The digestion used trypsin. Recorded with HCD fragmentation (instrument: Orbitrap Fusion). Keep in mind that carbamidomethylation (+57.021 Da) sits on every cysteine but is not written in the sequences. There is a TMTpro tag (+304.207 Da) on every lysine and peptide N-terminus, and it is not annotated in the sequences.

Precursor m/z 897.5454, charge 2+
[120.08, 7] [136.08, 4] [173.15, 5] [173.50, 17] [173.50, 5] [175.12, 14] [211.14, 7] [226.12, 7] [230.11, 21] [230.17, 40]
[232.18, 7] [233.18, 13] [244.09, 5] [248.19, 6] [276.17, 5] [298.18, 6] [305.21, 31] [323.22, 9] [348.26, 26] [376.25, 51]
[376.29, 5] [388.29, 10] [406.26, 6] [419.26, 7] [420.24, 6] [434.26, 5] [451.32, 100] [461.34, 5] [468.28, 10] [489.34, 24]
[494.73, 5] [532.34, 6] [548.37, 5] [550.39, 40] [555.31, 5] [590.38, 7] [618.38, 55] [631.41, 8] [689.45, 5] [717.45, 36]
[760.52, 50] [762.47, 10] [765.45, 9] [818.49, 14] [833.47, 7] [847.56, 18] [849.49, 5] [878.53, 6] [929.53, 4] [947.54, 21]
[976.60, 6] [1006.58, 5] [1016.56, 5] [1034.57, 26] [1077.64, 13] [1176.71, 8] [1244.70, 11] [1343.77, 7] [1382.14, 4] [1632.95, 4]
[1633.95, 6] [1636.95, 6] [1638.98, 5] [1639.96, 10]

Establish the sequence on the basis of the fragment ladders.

For precursor m/z 897.5454 and charge 2+: neutral mass 1793.076 Da.

y ions, from the C-terminus, starting at water plus a proton (19.018):
y1 451.32: +432.30 = K(+304.21)
y2 550.39: +99.07 = V
y4 760.52: +210.13 = tentatively L/I + P, order unknown
y5 847.56: +87.04 = S
y6 976.60: +129.04 = E
y7 1077.64: +101.04 = T
y8 1176.71: +99.07 = V
From the end of the y ladder to the whole peptide (MH+): 617.37 = unidentified residues

b fragments, read from the N-terminus, starting with one proton (1.007):
b1 376.25: +375.24 = A with the terminal +304.21
b2 489.34: +113.09 = L/I
b3 618.38: +129.04 = E
b4 717.45: +99.07 = V
b5 818.49: +101.04 = T
b6 947.54: +129.05 = E
b7 1034.57: +87.03 = S
b9 1244.70: +210.13 = tentatively L/I + P, order unknown
b10 1343.77: +99.07 = V
Difference between MH+ less water and the last b ion: 432.30 = K(+304.21)

These steps get as far as ALEVTES<gap 210.13>VK, leaving the gaps open. Read L as L or I.

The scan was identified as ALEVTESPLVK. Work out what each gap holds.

PL weighs 210.137, for the gap of 210.13.
The peptide's calculated mass is 1793.080 Da.

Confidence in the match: 0.99
Identified fragments:
y1: 451.32
y2: 550.39
y4: 760.52
y5: 847.56
y6: 976.60
y7: 1077.64
y8: 1176.71
b1: 376.25
b2: 489.34
b3: 618.38
b4: 717.45
b5: 818.49
b6: 947.54
b7: 1034.57
b9: 1244.70
b10: 1343.77
b6-H2O: 929.53
b7-H2O: 1016.56
a1: 348.26
a2: 461.34
a3: 590.38
a4: 689.45
a7: 1006.58
internal PL: 211.14
internal SPL: 298.18
whole tag: 305.21
Looks chimeric with: NLVSDLSPDVK/2 at m/z 898.03, with b2 532.34, b3 631.41, y4 762.47, b5 833.47, y5 849.49